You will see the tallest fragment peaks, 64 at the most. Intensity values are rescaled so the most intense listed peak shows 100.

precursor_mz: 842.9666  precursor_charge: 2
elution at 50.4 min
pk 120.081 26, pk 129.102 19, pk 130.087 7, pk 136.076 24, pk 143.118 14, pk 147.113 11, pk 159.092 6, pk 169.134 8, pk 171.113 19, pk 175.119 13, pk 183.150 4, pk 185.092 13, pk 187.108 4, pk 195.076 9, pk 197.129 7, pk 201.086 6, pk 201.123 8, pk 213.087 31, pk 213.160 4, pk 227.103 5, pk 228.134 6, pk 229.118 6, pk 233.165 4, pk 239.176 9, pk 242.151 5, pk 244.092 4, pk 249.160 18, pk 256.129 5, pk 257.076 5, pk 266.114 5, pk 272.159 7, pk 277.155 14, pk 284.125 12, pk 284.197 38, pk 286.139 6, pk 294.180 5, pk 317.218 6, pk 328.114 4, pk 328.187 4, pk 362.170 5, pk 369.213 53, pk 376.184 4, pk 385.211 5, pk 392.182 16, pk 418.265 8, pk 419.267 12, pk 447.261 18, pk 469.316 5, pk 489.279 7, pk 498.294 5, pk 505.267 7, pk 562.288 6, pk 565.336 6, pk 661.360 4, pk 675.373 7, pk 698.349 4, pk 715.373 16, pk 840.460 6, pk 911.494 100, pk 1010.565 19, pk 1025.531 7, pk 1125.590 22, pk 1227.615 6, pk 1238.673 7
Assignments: 175.12 y1; 489.28 y4; 715.37 y6; 911.49 y8; 1010.57 y9; 1125.59 y10; 1238.67 y11; 171.11 b2; 284.20 b3; 447.26 b4; 675.37 b6; 698.35 y6-NH3; 143.12 a2; 419.27 a4; 169.13 internal VP-CO; 197.13 internal VP; 201.12 internal ID-CO; 213.16 internal VI; 227.10 internal PE; 228.13 internal VQ; 229.12 internal ID; 249.16 internal IY-CO; 277.16 internal IY; 294.18 internal PVP; 328.19 internal IDV; 392.18 internal YID; 505.27 internal IYID; 136.08 imm. Y
Proposed peptide: AVIYIDVPVPEVQSR (0.99)
Elemental formula: C77H125N19O23
Calculated mass: 1683.9196 Da
Explained intensity: 57%
Observed mass: 1683.919 Da
Residues whose order the peaks leave open: A1-V2, P8-V9, P10-E11, V12-S14

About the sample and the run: Organism of origin: Mus musculus. The sample: material: kidney mitochondrial membranes; genotype: wild type; health: healthy; time: age 4-5 weeks. Digestion: trypsin. Mass spectrometer: Q Exactive HF. Fragmentation method: HCD.